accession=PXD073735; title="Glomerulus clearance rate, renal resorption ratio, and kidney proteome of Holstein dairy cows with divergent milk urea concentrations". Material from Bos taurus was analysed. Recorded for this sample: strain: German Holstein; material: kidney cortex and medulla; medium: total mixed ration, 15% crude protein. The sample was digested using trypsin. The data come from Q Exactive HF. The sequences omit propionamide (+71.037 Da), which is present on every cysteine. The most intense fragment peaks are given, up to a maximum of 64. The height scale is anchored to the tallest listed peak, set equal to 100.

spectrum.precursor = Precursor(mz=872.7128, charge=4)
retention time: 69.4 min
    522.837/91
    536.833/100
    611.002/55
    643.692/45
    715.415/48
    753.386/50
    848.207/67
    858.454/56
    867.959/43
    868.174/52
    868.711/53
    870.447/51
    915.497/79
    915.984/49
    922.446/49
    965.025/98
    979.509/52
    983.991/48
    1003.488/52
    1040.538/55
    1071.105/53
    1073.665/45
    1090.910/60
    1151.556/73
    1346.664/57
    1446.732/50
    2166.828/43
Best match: VKLERPVIHIDQ(deam)TGENVLVETLNHELYEAK (0.20) / VKLERPVIHIDQTGENVLVETLNHELYEAK selected as M+1 (0.15)
Peak identities (top candidate): 536.833 (b9^2), 1090.910 (b28^3), 1346.664 (y11), 611.002 (b16^3), 979.509 (y17^2), 1003.488 (y8), 915.984 (b16^2), 715.415 (b12^2)